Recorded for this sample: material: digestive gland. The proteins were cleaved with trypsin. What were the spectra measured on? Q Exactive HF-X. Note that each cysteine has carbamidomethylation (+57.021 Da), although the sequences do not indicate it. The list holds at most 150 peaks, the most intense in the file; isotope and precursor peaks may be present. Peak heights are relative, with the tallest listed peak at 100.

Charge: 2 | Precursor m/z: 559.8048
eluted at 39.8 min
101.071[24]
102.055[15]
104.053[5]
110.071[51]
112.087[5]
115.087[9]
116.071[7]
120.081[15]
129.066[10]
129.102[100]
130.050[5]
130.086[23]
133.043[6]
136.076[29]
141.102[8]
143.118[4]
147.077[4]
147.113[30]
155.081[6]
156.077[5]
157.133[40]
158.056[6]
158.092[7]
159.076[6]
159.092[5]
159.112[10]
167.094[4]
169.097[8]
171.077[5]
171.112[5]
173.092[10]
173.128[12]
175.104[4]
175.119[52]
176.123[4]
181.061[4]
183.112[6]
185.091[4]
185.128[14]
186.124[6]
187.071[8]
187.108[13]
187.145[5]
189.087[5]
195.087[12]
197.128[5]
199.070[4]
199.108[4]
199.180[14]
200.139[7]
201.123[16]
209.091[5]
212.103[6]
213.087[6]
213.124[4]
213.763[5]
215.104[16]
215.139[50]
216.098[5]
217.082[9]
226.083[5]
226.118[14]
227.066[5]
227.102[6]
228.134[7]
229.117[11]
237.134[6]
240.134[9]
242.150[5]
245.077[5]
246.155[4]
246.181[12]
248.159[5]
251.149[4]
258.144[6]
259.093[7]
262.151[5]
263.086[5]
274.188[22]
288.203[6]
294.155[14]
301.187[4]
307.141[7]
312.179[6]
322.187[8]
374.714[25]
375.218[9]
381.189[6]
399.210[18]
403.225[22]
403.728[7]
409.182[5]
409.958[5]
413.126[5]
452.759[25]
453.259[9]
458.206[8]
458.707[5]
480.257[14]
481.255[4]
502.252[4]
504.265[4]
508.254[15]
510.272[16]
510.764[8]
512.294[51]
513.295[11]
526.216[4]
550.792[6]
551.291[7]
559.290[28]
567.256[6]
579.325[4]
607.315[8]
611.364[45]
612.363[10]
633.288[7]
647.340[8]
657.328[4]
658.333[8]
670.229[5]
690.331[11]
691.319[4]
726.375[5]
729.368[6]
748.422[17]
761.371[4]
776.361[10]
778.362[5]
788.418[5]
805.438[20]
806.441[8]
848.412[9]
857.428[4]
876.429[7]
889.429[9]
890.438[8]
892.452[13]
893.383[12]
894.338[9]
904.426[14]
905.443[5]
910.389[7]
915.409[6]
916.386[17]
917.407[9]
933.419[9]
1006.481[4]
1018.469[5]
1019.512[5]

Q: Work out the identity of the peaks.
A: 175.12 is y1 +R; 312.18 is y2 +H; 399.21 is y3 +S; 512.29 is y4 +I; 611.36 is y5 +V; 748.42 is y6 +H; 374.71 is y6++; 805.44 is y7 +G; 403.23 is y7++; 452.76 is y8++ +V; 510.27 is y9++ +D; 215.10 is b2 +VD; 508.25 is b5 +VGH; 607.32 is b6 +V; 158.09 is y1-NH3; 788.42 is y7-NH3; 187.11 is a2; 480.26 is a5; 579.33 is a6; 551.29 is precursor-NH3++; 294.16 is internal VGH; 409.18 is internal DVGH; 110.07 is immonium H; 112.09 is immonium R-NH3; 176.12 is y1 13C; 375.22 is y6++ 13C; 403.73 is y7++ 13C; 453.26 is y8++ 13C; 513.30 is y4 13C; 612.36 is y5 13C; 806.44 is y7 13C

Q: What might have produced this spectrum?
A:
* VDVGHVISHR | secure, 99%

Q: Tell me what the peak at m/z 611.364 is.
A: The peak at m/z 611.364 is the ion y5, which here means the last 5 residues (VISHR), charge 1+.